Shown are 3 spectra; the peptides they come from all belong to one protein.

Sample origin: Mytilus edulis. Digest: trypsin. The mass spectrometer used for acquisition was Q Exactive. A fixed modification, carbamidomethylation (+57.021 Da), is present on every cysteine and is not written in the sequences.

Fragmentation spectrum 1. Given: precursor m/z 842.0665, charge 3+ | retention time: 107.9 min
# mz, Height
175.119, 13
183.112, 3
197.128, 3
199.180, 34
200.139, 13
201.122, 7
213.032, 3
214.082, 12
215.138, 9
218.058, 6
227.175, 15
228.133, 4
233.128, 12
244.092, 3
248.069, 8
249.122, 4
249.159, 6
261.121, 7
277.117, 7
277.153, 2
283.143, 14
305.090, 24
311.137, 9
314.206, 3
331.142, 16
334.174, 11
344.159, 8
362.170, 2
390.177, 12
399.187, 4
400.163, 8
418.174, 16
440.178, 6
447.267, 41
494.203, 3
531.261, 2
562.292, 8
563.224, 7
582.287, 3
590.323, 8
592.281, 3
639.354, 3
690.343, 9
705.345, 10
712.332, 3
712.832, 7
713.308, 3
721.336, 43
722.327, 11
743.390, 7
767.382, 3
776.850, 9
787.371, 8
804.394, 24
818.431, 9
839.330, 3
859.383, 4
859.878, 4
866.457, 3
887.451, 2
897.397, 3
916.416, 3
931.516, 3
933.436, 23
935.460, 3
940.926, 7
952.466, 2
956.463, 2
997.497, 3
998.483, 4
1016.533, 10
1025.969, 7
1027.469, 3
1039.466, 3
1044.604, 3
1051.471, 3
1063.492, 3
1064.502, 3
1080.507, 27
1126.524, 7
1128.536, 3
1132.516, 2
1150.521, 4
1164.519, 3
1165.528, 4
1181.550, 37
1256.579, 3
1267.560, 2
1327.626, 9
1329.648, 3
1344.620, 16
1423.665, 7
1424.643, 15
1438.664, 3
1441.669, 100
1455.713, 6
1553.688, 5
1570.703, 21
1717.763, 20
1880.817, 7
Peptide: ILSCGLYFEPYTFENQDGSKR
ID confidence: 99%
Ions assigned: 175.119: y1, 447.267: y4, 562.292: y5, 690.343: y6, 804.394: y7, 933.436: y8, 1080.507: y9, 1181.550: y10, 1344.620: y11, 1441.669: y12, 721.336: y12++, 1570.703: y13, 1717.763: y14, 859.383: y14++, 1880.817: y15, 940.926: y15++, 1025.969: y17++, 227.175: b2, 314.206: b3, 531.261: b5, 787.371: y7-NH3, 916.416: y8-NH3, 1063.492: y9-NH3, 1164.519: y10-NH3, 1423.665: y12-H2O, 1424.643: y12-NH3, 712.332: y12-H2O++, 712.832: y12-NH3++, 1553.688: y13-NH3, 776.850: y13-H2O++, 199.180: a2, 183.112: internal LS-H2O, 201.122: internal LS, 218.058: internal CG, 233.128: internal PY-CO, 244.092: internal EN, 248.069: internal SC, 249.122: internal TF, 249.159: internal LY-CO, 261.121: internal PY, 277.117: internal FE, 277.153: internal LY, 283.143: internal YF-CO, 305.090: internal SCG, 311.137: internal YF, 331.142: internal CGL, 334.174: internal GLY, 344.159: internal PYT-H2O, 362.170: internal PYT, 418.174: internal LSCG, 440.178: internal YFE, 494.203: internal CGLY, 859.878: y14++ 13C, 1064.502: y9-NH3 13C, 1165.528: y10-NH3 13C

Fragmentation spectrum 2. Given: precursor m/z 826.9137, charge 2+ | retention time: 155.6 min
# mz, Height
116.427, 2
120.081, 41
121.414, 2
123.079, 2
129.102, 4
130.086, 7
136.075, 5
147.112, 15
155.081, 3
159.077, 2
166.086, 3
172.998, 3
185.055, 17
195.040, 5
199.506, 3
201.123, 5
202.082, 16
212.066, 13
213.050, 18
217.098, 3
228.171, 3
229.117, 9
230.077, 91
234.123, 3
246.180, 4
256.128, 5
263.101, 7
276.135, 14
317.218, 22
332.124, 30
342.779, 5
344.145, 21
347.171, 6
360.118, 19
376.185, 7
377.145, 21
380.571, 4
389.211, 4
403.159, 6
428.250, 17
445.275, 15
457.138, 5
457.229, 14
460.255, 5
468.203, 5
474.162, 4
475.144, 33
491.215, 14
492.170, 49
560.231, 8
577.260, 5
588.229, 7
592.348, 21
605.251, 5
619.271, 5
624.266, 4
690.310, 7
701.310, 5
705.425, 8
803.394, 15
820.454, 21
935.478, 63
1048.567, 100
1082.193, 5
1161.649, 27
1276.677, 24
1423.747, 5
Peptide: DNFDIIDDLFQAVK
ID confidence: 99%
Ions assigned: 147.112: y1, 246.180: y2, 317.218: y3, 445.275: y4, 592.348: y5, 705.425: y6, 820.454: y7, 935.478: y8, 1048.567: y9, 1161.649: y10, 1276.677: y11, 1423.747: y12, 230.077: b2, 377.145: b3, 492.170: b4, 605.251: b5, 129.102: y1-H2O, 130.086: y1-NH3, 228.171: y2-H2O, 428.250: y4-NH3, 212.066: b2-H2O, 213.050: b2-NH3, 360.118: b3-NH3, 474.162: b4-H2O, 475.144: b4-NH3, 588.229: b5-NH3, 701.310: b6-NH3, 202.082: a2, 577.260: a5, 201.123: internal DI-CO, 229.117: internal DI, 263.101: internal FD, 276.135: internal FQ, 344.145: internal IDD, 347.171: internal FQA, 376.185: internal FDI, 457.229: internal DIID, 460.255: internal LFQA, 491.215: internal DDLF, 120.081: imm(F)

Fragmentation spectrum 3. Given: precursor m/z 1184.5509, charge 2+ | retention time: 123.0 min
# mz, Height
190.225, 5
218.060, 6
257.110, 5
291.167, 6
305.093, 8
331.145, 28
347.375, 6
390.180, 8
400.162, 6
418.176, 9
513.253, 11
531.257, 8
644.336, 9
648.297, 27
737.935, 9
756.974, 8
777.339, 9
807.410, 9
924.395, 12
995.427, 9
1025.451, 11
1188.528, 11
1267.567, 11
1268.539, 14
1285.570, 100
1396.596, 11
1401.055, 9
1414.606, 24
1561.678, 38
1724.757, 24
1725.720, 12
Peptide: ILSCGLYFEPYTFENQDGSK
ID confidence: 90%
Ions assigned: 291.167: y3, 648.297: y6, 777.339: y7, 924.395: y8, 1025.451: y9, 1188.528: y10, 1285.570: y11, 1414.606: y12, 1561.678: y13, 1724.757: y14, 531.257: b5, 644.336: b6, 807.410: b7, 1267.567: y11-H2O, 1268.539: y11-NH3, 1396.596: y12-H2O, 513.253: b5-H2O, 218.060: internal CG, 305.093: internal SCG, 331.145: internal CGL, 418.176: internal LSCG

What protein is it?
GPR158/179 extracellular domain-containing protein (MEDL_55765, A0A8S3UBG0).

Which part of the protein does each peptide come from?
DNFDIIDDLFQAVK (4-17), ILSCGLYFEPYTFENQDGSK (586-605), ILSCGLYFEPYTFENQDGSKR (586-606).

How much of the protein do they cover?
Sequence coverage is 4% (35 of 850 residues).